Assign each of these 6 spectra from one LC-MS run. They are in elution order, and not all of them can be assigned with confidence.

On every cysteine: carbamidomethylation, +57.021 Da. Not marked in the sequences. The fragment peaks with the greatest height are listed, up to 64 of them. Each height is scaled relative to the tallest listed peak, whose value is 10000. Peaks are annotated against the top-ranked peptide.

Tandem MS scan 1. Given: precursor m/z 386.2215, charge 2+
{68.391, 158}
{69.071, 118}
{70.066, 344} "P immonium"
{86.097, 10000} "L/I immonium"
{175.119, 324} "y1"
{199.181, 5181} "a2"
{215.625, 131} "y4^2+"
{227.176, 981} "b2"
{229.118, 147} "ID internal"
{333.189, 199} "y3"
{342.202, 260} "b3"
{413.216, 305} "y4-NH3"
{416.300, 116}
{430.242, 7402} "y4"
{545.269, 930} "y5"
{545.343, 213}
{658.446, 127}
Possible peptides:
1) LIDPGTR - 70%

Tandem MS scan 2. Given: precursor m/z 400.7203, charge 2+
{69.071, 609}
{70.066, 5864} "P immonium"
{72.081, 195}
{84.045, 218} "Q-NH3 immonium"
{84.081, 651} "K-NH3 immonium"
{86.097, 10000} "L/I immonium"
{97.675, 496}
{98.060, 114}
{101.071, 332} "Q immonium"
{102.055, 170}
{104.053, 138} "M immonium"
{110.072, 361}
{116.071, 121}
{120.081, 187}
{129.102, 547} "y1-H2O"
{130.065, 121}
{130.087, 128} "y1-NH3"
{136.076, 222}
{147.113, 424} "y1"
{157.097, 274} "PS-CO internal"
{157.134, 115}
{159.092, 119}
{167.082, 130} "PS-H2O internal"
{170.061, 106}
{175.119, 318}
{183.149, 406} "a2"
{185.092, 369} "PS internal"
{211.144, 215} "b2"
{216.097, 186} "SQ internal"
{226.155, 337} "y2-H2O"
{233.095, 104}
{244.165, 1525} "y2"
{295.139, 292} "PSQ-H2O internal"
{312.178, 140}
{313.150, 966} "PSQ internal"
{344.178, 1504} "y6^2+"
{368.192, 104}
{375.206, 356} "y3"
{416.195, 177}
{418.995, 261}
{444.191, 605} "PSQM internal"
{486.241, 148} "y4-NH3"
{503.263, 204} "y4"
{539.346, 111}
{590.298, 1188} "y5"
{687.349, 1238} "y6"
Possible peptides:
1) IPSQMPK - 95%
Calculated monoisotopic mass: 799.4262 Da
Intensity explained: 87%
Backbone bonds with an ion: 6 of 6

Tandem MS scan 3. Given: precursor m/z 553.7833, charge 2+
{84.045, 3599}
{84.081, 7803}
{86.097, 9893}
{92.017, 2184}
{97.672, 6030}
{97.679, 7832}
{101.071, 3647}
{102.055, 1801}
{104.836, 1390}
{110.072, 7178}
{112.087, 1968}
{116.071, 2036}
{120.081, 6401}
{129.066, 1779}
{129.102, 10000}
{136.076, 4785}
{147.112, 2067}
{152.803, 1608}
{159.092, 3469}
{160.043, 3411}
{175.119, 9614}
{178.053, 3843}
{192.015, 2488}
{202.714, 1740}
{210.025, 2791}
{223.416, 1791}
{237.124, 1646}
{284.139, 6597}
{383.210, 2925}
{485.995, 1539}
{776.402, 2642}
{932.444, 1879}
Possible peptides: no reliable match

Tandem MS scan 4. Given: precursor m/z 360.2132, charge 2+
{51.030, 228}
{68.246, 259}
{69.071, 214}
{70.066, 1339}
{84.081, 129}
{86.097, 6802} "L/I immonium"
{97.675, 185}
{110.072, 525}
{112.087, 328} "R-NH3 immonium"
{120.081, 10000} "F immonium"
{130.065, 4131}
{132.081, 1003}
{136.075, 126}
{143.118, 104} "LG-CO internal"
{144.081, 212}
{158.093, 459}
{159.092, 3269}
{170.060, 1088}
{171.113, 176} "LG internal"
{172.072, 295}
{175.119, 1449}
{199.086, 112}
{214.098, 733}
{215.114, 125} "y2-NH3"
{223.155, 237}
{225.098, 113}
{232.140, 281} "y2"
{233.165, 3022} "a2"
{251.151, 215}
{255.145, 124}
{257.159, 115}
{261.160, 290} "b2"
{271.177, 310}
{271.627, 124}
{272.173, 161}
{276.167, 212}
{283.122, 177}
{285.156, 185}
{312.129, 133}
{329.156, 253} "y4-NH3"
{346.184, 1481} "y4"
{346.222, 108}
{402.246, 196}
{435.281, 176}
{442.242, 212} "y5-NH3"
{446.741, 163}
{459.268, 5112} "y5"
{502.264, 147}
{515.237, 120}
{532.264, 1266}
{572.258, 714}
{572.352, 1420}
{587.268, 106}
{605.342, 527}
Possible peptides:
1) IFLGGRG - 25%

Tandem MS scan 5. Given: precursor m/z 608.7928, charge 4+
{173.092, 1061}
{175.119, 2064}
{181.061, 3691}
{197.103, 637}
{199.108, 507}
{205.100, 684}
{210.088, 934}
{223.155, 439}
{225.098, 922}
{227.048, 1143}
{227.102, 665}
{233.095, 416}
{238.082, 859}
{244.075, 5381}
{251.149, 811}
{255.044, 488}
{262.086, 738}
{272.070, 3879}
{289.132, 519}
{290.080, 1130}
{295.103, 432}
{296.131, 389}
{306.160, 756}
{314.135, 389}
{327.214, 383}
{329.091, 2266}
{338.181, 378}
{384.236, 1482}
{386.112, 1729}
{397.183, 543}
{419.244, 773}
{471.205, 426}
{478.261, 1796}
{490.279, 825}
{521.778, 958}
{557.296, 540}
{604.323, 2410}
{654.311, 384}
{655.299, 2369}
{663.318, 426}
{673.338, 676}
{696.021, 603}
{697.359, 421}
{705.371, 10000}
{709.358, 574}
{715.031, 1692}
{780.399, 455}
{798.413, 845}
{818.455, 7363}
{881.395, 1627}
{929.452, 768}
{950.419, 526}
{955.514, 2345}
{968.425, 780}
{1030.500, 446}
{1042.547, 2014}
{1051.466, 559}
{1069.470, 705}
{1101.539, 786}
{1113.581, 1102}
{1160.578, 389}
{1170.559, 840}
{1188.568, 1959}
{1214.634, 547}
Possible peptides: unknown

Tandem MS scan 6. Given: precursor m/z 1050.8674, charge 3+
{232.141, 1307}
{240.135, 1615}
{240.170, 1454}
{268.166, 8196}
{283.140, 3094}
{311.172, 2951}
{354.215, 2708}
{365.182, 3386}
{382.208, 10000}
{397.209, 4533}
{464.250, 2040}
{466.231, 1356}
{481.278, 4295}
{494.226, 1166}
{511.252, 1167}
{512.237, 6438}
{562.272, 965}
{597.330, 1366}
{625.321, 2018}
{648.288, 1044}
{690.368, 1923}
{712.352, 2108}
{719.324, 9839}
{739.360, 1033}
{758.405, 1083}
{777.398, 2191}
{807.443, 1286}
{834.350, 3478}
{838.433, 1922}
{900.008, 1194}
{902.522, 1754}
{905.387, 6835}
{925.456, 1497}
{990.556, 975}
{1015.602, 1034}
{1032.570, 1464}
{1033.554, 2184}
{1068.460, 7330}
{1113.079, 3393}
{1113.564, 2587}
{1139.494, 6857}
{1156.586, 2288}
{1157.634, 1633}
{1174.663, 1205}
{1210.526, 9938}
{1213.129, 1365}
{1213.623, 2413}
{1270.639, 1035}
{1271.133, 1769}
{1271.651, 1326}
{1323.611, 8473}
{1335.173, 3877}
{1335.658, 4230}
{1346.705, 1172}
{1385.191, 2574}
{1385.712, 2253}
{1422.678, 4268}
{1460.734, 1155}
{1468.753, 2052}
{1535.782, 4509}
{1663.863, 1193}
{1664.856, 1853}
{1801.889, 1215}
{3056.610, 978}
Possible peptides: unidentified

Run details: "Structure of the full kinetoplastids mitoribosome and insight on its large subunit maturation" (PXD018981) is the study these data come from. Species listed for the study: Leishmania tarentolae and Trypanosoma cruzi cruzi. The sample was digested using trypsin. Mass spectrometer Q Exactive, fragmentation HCD.